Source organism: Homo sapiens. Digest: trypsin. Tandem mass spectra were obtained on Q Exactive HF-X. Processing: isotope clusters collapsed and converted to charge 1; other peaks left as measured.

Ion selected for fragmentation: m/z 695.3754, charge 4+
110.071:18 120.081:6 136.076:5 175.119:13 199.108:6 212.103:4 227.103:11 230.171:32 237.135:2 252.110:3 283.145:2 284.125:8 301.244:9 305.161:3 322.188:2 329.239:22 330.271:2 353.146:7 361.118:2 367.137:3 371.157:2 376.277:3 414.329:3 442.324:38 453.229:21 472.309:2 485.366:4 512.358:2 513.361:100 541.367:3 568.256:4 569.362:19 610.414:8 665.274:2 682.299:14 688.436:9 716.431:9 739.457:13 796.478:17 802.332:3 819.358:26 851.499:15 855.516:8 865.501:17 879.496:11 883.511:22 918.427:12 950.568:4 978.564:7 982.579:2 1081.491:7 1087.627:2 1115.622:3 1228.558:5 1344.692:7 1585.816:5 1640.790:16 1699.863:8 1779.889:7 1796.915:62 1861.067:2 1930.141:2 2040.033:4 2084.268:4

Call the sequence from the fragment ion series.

Converting the precursor at m/z 695.3754 (4+) to neutral mass gives 2777.472 Da.

Starting from water plus a proton (19.018), the y series reads from the C-terminus:
y1 175.119: +156.101 = R
y2 322.188: +147.069 = F
y3 453.229: +131.041 = M
y4 568.256: +115.027 = D
y5 682.299: +114.043 = N
y6 819.358: +137.059 = H
y7 918.427: +99.069 = V
y8 1081.491: +163.064 = Y
y9 1228.558: +147.067 = F
y10 1585.816: +357.258 = K(+229.16)
y11 1699.863: +114.047 = N
y12 1796.915: +97.052 = P
y? 2040.033: +243.118 = possibly G + W, or R + S
From the final y ion to the full peptide (MH+): 738.45 = a gap of unknown composition

The b-ion series, read from the N-terminus, with a start of 1.007 (one proton):
b1 329.239: +328.232 = V with the terminal +229.16
b2 442.324: +113.085 = L/I
b3 513.361: +71.037 = A
b4 610.414: +97.053 = P
b5 739.457: +129.043 = E
b6 796.478: +57.021 = G
b7 883.511: +87.033 = S
b8 982.579: +99.068 = V
b? 1861.067: +878.488 = a gap of unknown composition

Result: [TMT6plex]-VLAPEGSVPNK[TMT6plex]FYVHNDMFR, 2777.473 Da (calculated). The ladders do not distinguish L from I.

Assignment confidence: 99%
Assignments: 175.119 [y1], 322.188 [y2], 453.229 [y3], 568.256 [y4], 682.299 [y5], 819.358 [y6], 918.427 [y7], 1081.491 [y8], 1228.558 [y9], 1585.816 [y10], 1699.863 [y11], 1796.915 [y12], 2040.033 [y15], 329.239 [b1], 442.324 [b2], 513.361 [b3], 610.414 [b4], 739.457 [b5], 796.478 [b6], 883.511 [b7], 982.579 [b8], 1861.067 [b13], 305.161 [y2-NH3], 665.274 [y5-NH3], 802.332 [y6-NH3], 1779.889 [y12-NH3], 865.501 [b7-H2O], 301.244 [a1], 414.329 [a2], 485.366 [a3], 855.516 [a7], 199.108 [internal-PE-CO], 212.103 [internal-PN], 227.103 [internal-PE], 237.135 [internal-VH], 252.110 [internal-HN], 284.125 [internal-PEG], 361.118 [internal-NDM], 367.137 [internal-HND], 371.157 [internal-PEGS], 472.309 [internal-NK[TMT6plex]], 569.362 [internal-PNK[TMT6plex]], 716.431 [internal-PNK[TMT6plex]F], 879.496 [internal-PNK[TMT6plex]FY], 978.564 [internal-PNK[TMT6plex]FYV], 110.071 [imm H], 120.081 [imm F], 136.076 [imm Y], 230.171 [tag ion]